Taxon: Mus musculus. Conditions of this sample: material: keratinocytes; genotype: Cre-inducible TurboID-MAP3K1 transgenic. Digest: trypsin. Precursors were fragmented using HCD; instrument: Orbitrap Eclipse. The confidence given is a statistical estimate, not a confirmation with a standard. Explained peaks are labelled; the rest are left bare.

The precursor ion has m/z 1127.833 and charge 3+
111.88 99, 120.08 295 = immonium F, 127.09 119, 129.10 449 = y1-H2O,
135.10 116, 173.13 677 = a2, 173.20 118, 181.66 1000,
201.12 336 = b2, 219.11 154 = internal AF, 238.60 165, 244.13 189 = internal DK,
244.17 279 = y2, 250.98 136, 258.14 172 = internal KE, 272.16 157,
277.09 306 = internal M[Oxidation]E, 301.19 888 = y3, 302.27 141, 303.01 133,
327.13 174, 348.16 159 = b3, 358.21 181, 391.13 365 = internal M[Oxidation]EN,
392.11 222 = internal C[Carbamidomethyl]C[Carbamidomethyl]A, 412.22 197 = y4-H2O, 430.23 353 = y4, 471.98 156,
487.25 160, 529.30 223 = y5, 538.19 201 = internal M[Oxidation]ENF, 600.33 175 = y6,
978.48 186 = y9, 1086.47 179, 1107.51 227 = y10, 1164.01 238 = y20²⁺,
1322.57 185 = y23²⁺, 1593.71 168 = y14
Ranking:
1. TVM[Oxidation]ENFVAFVDKC[Carbamidomethyl]C[Carbamidomethyl]AADD[Carbamidomethyl]KEAC[Carbamidomethyl]FAVEGPK, 15%
2. TVM[Oxidation]ENFVAFVDKC[Carbamidomethyl]C[Carbamidomethyl]AAD[Carbamidomethyl]DKEAC[Carbamidomethyl]FAVEGPK, 10%
3. TVM[Oxidation]ENFVAFVDKC[Carbamidomethyl]C[Carbamidomethyl]AADDK[Carbamidomethyl]EAC[Carbamidomethyl]FAVEGPK, 5%
Precursor neutral mass: 3380.477 Da